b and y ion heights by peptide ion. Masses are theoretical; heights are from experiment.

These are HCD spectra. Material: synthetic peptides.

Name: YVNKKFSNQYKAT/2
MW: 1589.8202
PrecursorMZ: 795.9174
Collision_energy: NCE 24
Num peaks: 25
263.139 9 b2
319.198 13 y3
377.182 7 b3
482.261 6 y4
505.277 5 b4
555.291 2 b9^2+
607.830 1 y10^2+
610.320 2 y5
633.372 9 b5
636.822 8 b10^2+
664.852 18 y11^2+
700.870 81 b11^2+
714.386 3 y12^2+
724.362 3 y6
736.388 100 b12^2+
780.440 6 b6
811.394 7 y7
867.472 3 b7
958.463 11 y8
981.515 2 b8
1086.558 10 y9
1109.574 7 b9
1214.653 2 y10
1272.637 10 b10
1328.696 4 y11

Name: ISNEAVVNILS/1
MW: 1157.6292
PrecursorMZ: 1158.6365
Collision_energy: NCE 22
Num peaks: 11
444.209 2 b4
515.246 8 b5
545.329 5 y5
614.314 34 b6
644.398 4 y6
713.383 32 b7
715.435 2 y7
827.426 33 b8
940.510 100 b9
958.520 1 y9
1053.594 38 b10

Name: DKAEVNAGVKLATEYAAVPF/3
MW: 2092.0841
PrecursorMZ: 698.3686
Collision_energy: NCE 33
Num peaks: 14
166.086 6 y1
244.129 3 b2
263.139 100 y2
315.166 2 b3
362.207 1 y3
444.209 3 b4
543.277 4 b5
657.320 2 b6
713.880 5 b14^2+
728.357 3 b7
795.412 3 b15^2+
830.931 4 b16^2+
866.449 3 b17^2+
884.447 4 b9

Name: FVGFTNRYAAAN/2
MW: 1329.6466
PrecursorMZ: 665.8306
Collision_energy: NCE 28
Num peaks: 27
133.061 69 y1
204.098 44 y2
247.144 71 b2
275.135 15 y3
304.166 30 b3
346.172 5 y4
451.234 4 b4
493.248 2 b8^2+
509.235 3 y5
528.767 11 b9^2+
542.762 3 y10^2+
552.282 2 b5
564.285 15 b10^2+
592.296 3 y11^2+
599.804 5 b11^2+
665.337 8 y6
666.325 5 b6
779.379 11 y7
822.426 5 b7
880.427 31 y8
985.489 6 b8
1027.496 9 y9
1056.526 20 b9
1084.517 100 y10
1127.563 27 b10
1183.585 4 y11
1198.600 19 b11

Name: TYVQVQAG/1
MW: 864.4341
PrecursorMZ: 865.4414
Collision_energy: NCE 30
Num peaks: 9
265.118 100 b2
275.135 13 y3
364.187 53 b3
374.203 10 y4
492.245 67 b4
502.262 7 y5
591.314 35 b5
719.372 6 b6
790.409 8 b7

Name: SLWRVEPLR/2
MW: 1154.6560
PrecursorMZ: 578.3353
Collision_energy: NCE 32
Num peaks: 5
175.119 100 y1
385.256 67 y3
613.367 33 y5
771.415 67 b6
981.552 33 b8